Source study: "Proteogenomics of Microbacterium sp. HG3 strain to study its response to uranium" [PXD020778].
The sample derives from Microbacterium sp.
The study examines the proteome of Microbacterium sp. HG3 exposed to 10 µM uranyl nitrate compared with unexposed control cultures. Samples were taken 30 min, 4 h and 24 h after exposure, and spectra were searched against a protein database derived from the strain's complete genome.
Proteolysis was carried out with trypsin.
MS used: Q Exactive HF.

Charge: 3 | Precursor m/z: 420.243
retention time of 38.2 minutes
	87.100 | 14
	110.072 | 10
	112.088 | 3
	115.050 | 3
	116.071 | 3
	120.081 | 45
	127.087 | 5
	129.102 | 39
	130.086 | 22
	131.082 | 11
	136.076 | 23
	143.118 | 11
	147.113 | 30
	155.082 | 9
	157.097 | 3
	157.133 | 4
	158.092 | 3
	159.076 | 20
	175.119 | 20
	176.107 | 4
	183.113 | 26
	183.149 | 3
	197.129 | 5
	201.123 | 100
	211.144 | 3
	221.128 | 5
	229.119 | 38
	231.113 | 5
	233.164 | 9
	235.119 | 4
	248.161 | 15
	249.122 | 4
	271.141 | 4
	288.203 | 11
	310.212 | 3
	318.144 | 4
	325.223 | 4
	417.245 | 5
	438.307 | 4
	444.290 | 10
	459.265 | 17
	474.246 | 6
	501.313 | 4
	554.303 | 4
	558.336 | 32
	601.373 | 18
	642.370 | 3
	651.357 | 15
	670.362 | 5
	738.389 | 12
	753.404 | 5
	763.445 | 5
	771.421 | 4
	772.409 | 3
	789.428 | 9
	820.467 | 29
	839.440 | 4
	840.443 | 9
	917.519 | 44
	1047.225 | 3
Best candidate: IDLPGYRPVTK
Probability: 0.80
Alternatives: VELPGYRPVTK [0.20]
Fragment annotation (top candidate):
a2: 201.123
y8: 917.519
y1-H2O: 129.102
b2: 229.119
y1: 147.113
y7: 820.467
imm. Y: 136.076
y1-NH3: 130.086
y8++: 459.265
y2: 248.161
int. PG: 155.082
int. PGYR: 474.246
y6: 763.445
int. PGYRPV: 670.362
int. PG-CO: 127.087
int. PV: 197.129
int. PGY: 318.144
int. LP: 211.144
int. LP-CO: 183.149
y2-NH3++: 116.071
imm. R-NH3: 112.088
Probably co-isolated: TGLFTSPHLER (3+, m/z 419.89): b2 159.076, y1 175.119, y3 417.245, y4 554.303, y5 651.357, y6 738.389, y7 839.440